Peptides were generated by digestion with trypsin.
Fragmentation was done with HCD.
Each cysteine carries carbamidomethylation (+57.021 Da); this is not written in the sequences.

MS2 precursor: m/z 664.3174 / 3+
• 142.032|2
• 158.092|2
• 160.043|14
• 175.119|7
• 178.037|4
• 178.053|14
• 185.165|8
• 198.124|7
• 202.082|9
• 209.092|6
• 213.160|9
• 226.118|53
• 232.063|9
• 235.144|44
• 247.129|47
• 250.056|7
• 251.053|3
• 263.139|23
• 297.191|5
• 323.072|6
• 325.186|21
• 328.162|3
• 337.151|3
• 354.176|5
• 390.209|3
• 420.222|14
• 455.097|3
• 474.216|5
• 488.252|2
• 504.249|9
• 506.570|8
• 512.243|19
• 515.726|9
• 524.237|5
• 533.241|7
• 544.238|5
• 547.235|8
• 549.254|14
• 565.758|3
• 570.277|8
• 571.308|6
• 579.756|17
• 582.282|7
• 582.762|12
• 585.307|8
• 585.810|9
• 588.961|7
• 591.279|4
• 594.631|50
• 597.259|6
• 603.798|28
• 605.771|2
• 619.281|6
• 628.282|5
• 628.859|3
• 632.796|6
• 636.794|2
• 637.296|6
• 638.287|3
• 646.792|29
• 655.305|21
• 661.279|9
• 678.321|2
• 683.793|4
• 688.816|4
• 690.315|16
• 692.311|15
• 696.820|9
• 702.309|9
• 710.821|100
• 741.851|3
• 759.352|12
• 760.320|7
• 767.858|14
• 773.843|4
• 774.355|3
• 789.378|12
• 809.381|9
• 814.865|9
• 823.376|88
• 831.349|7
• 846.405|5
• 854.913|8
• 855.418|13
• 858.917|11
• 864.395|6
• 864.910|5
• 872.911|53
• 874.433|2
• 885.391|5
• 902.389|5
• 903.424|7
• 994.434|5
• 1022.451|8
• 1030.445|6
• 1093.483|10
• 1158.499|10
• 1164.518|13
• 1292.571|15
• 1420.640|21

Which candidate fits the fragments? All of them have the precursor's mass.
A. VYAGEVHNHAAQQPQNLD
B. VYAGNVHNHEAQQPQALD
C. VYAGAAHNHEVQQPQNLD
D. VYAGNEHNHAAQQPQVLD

Candidate D. b and y ions that find a matching peak: 4 for A, 5 for B, 4 for C and 16 for D.

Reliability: 99%
Ion assignments:
185.165 internal-VL-CO
198.124 internal-QP-CO
213.160 internal-VL
226.118 internal-QP
235.144 a_2
247.129 y_2
263.139 b_2
325.186 internal-PQV
328.162 internal-AQQ
354.176 internal-QQP
571.308 y_5
582.762 b_11++
646.792 b_12++
702.309 b_13-NH3++
710.821 b_13++
759.352 b_14++
814.865 b_15-NH3++
823.376 b_15++
864.395 b_16-NH3++
864.910 y_16++
872.911 b_16++
885.391 b_8
1022.451 b_9
1093.483 b_10
1164.518 b_11
1292.571 b_12
1420.640 b_13